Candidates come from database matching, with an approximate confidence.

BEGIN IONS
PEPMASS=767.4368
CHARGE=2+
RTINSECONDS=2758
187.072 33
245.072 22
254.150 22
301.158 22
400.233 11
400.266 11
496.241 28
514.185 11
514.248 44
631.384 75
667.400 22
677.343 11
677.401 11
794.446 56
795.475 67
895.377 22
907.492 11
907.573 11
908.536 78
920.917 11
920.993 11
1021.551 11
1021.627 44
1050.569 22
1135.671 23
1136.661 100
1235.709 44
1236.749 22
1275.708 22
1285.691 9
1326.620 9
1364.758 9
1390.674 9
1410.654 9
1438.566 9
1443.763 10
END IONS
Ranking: {"EGIVDLLYPLFVR": "fairly confident"}
PTMs: none; Chemical formula: C74H116N16O19; Theoretical neutral mass: 1532.8603 Da; Precursor mass error: -0.8 ppm; Bond coverage: 5 of 12; Residues the ladder does not order: E1-G2, I3-V4, P9-R13
Labelled peaks:
187.072 b2
496.241 b5-H2O
514.248 b5
631.384 y5
794.446 y6
1135.671 y9

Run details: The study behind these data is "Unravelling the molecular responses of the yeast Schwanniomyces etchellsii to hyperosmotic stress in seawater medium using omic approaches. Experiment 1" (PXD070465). Experimental condition: organism: Schwanniomyces etchellsii; strain: CECT 11406; material: yeast cells. Protease for the digest: trypsin. The data come from TripleTOF 6600+.